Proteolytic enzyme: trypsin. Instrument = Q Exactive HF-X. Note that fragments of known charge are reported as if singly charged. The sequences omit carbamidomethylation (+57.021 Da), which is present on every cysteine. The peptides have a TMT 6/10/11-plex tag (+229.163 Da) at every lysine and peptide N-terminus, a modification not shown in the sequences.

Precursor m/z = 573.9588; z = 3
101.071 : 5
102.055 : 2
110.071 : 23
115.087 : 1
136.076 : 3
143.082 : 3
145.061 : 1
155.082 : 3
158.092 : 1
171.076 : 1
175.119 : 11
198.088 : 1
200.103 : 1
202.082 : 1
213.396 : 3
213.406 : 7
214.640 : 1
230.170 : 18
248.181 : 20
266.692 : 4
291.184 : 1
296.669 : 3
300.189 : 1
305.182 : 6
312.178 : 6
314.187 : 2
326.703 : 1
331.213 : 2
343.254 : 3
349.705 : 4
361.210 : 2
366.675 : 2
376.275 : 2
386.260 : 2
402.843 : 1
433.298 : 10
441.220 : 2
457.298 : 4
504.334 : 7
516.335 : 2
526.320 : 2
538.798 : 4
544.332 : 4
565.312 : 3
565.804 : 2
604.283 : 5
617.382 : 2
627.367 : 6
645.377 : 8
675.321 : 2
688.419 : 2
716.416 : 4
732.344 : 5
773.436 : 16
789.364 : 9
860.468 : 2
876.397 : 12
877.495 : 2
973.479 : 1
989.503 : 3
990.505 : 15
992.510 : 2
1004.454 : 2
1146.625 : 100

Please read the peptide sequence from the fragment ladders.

Precursor m/z 573.9588, charge 3+, neutral mass 1718.855 Da.

y-ion series, C-terminus onward, starting at 19.018 (water plus a proton):
y1 175.119: +156.101 = R
y2 312.178: +137.059 = H
y3 441.220: +129.042 = E
y4 604.283: +163.063 = Y
y5 675.321: +71.038 = A
y6 732.344: +57.023 = G
y7 789.364: +57.020 = G
y8 876.397: +87.033 = S
y? 1004.454: +128.057 = possibly Q, or A + G
The gap from the last y ion to the whole peptide (MH+) is 715.41, which corresponds to a stretch of undetermined residues

b series, N-terminal residue first, counted from a proton (1.007):
b1 343.254: +342.247 = L/I with the terminal +229.16
b2 457.298: +114.044 = N
b3 544.332: +87.034 = S
b4 645.377: +101.045 = T
b5 716.416: +71.039 = A
b6 773.436: +57.020 = G

Between the cleavages of b 773.436 and y 876.397, by the precursor mass: 71.04 = A

The peptide assignment is LNSTAGASGGAYEHR, for which the calculated mass is 1718.854 Da. Caveat: nothing in these steps tells L from I.

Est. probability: 0.99
Ion assignments: [(110.071, "H immonium"), (230.170, "whole tag"), (773.436, "b6"), (876.397, "y8"), (175.119, "y1"), (789.364, "y7"), (645.377, "b4"), (627.367, "b4-H2O"), (312.178, "y2"), (604.283, "y4"), (732.344, "y6"), (716.416, "b5"), (544.332, "b3"), (457.298, "b2"), (136.076, "Y immonium"), (343.254, "b1"), (102.055, "E immonium"), (441.220, "y3"), (617.382, "a4"), (526.320, "b3-H2O"), (1004.454, "y10"), (688.419, "a5"), (516.335, "a3"), (366.675, "y6++"), (675.321, "y5"), (158.092, "y1-NH3"), (202.082, "int(SGG)"), (200.103, "int(AGA)")]